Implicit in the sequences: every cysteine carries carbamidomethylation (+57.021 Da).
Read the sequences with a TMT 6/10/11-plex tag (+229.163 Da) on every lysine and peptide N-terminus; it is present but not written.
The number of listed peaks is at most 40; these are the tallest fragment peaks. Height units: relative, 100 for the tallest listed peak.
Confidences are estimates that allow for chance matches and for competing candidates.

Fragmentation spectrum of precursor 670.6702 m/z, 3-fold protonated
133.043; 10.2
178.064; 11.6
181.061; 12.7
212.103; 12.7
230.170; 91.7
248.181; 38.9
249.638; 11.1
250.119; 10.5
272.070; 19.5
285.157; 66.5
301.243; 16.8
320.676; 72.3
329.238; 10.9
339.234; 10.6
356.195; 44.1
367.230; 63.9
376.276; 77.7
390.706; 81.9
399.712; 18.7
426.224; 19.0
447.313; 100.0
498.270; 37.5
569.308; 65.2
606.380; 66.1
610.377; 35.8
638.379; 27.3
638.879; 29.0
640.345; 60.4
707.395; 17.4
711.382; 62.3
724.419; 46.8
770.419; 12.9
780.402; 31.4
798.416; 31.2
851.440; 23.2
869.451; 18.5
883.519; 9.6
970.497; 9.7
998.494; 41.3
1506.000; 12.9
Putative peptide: HMAAASAECQNYAK
Confidence: firm
Alternative assignments: nothing close
Mods: only the fixed ones | Molecular formula: C79[13C]8H138N22[15N]2O26S2 | Calculated monoisotopic mass: 2008.9865 Da | Error: +1.1 ppm | Cleavages seen: 12 of 13 | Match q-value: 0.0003 | Protein's organism: Rattus norvegicus | Neutral mass: 2008.989 Da | Residues the ladder does not order: C9-Q10
Fragment annotation:
  133.043 imm C(cam)
  230.170 tag ion
  249.638 b2++
  285.157 b3++
  320.676 b4++
  339.234 a1+
  356.195 b5++
  367.230 b1+
  376.276 y1+
  390.706 b6-H2O++
  399.712 b6++
  426.224 b7-H2O++
  447.313 y2+
  498.270 b2+
  569.308 b3+
  610.377 y3+
  640.345 b4+
  707.395 y4-NH3+
  711.382 b5+
  724.419 y4+
  770.419 a6+
  780.402 b6-H2O+
  798.416 b6+
  851.440 b7-H2O+
  869.451 b7+
  970.497 a8+
  998.494 b8+

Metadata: In terms of species, the sample is from Rattus norvegicus. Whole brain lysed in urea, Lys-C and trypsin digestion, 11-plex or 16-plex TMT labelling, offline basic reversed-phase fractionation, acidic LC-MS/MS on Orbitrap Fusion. Recorded for this sample: material: whole brain. The proteins were cleaved with trypsin. Precursors were fragmented using HCD; instrument: Orbitrap Fusion.